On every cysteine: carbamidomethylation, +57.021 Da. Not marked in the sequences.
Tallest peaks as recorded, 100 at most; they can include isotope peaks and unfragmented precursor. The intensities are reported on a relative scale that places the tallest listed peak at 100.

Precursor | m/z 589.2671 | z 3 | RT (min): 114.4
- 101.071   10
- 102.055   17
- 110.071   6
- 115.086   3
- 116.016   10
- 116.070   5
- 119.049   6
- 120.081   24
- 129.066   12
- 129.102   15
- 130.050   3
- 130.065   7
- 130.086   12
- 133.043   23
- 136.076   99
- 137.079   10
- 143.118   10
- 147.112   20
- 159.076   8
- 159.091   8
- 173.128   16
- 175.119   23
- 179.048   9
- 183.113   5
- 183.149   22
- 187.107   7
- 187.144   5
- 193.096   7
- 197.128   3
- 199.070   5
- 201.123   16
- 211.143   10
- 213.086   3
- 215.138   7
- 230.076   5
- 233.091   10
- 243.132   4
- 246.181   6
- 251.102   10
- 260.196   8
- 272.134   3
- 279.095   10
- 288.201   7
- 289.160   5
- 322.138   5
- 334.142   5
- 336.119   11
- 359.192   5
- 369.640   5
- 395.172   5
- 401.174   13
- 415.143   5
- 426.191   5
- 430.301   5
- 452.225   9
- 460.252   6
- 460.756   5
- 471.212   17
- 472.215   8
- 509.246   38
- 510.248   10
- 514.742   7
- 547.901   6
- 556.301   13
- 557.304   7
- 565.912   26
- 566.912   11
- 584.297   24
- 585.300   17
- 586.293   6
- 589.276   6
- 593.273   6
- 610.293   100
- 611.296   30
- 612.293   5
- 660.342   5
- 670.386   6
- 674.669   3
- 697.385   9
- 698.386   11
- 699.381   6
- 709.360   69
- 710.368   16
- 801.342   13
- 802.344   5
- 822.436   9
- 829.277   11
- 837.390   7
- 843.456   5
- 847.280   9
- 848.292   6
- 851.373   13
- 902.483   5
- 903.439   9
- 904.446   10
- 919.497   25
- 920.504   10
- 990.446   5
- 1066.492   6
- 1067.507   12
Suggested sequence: YDGYTSCPLVTGYNR, probability 99%
Modifications: only the fixed ones
Precursor mass error: +1.0 ppm
Bonds covered: 10 of 14
Protein match: Sulfide:quinone oxidoreductase, mitochondrial (SQOR, Q9Y6N5)
Location: 373-387
Species: Homo sapiens
Order taken from the database: Y1-D2, Y4-C7
Peak assignments: [(175.119, "y1 +R"), (289.160, "y2 +N"), (452.225, "y3 +Y"), (509.246, "y4 +G"), (610.293, "y5 +T"), (709.360, "y6 +V"), (822.436, "y7 +L"), (919.497, "y8 +P"), (460.252, "y8++"), (279.095, "b2 +YD"), (336.119, "b3 +G"), (847.280, "b7"), (272.134, "y2-NH3"), (593.273, "y5-NH3"), (902.483, "y8-NH3"), (829.277, "b7-H2O"), (251.102, "a2"), (159.076, "internal TG"), (173.128, "internal VT-CO"), (183.113, "internal VT-H2O"), (183.149, "internal PL-CO"), (201.123, "internal VT"), (211.143, "internal PL"), (322.138, "internal GYT"), (133.043, "imm C(cam)"), (136.076, "imm Y"), (137.079, "imm Y 13C"), (460.756, "y8++ 13C"), (510.248, "y4 13C"), (611.296, "y5 13C"), (710.368, "y6 13C"), (920.504, "y8 13C")]

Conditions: Origin (species): Homo sapiens. Experimental condition: material: colorectal tissue, microdissected cells (FFPE); clinical group: normal mucosa. Proteins were subjected to digestion with trypsin. Acquired with HCD fragmentation.